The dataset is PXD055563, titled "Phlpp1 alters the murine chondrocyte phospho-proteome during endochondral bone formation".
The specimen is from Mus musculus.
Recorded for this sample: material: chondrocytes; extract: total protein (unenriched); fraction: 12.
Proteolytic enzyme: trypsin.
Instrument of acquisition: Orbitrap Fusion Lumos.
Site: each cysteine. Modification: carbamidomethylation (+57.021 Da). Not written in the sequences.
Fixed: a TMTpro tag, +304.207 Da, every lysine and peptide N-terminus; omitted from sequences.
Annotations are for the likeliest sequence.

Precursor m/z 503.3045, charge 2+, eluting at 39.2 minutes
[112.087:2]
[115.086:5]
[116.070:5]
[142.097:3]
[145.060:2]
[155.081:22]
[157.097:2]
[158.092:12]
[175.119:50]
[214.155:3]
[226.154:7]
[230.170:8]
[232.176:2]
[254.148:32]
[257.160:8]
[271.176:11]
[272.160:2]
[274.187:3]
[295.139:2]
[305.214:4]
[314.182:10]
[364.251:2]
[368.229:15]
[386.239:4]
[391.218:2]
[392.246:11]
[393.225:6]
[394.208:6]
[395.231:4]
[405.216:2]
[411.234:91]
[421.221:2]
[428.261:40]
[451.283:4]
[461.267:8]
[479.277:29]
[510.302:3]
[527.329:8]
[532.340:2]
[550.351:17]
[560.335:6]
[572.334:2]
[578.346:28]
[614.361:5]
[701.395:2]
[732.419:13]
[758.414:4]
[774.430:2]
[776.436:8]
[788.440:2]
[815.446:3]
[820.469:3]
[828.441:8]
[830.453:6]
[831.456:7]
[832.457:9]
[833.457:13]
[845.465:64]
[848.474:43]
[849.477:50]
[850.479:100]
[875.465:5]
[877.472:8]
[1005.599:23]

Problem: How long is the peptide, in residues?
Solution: It contains 7 residues.

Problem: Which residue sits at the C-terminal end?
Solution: R = arginine.

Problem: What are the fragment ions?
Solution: 112.087 [R-17 immonium] | 155.081 [int(PG)] | 157.097 [int(GV)] | 158.092 [y1-17] | 175.119 [y1] | 254.148 [int(VPG)] | 257.160 [y2-17] | 274.187 [y2] | 305.214 [tag ion] | 314.182 [y3-17] | 364.251 [a1] | 392.246 [b1] | 411.234 [y4-17] | 428.261 [y4] | 451.283 [a2] | 461.267 [b2-18] | 479.277 [b2] | 510.302 [y5-17] | 527.329 [y5] | 550.351 [a3] | 560.335 [b3-18] | 578.346 [b3] | 614.361 [y6] | 732.419 [b5] | 1005.599 [prec]

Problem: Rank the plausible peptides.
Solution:
* SSVPGVR (prob. 99%)

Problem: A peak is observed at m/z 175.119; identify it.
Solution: The ion y1 accounts for m/z 175.119: the last residue (R), charge 1+.

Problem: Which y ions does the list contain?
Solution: y1, y2, y4, y5 and y6.

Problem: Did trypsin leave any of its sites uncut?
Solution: No, none.